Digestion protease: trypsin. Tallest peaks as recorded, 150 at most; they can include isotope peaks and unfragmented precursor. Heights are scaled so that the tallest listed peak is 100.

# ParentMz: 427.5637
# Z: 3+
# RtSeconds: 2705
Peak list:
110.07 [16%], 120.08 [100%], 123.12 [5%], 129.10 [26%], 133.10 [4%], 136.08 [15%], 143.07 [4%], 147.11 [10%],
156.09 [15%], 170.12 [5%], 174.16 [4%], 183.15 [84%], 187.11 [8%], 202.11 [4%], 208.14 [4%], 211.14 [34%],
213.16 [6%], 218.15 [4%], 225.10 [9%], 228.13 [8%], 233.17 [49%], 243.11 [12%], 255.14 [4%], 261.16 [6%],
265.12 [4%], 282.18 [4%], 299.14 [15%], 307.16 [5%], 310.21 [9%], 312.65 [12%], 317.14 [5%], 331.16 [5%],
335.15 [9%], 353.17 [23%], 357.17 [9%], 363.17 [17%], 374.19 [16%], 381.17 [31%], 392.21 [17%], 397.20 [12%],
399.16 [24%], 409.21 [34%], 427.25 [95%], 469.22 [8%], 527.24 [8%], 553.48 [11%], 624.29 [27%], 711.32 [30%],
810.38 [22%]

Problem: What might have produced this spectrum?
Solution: FLPIVSPFHSH (99%)

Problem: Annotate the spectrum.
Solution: 243.11 is y(2), 527.24 is y(4), 624.29 is y(5), 312.65 is y(5) 2+, 711.32 is y(6), 810.38 is y(7), 261.16 is b(2), 225.10 is y(2)-H2O, 233.17 is a(2), 310.21 is PIV internal, 469.22 is SPFH internal, 110.07 is imm H, 120.08 is imm F

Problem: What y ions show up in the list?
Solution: y2, y4, y5, y6 and y7.

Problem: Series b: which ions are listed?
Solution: b2.

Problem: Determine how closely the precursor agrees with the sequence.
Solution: The computed m/z is 427.5644; the error is therefore -1.6 ppm.

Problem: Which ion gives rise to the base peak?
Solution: The peak at m/z 120.08 belongs to imm F, i.e. the immonium ion of phenylalanine.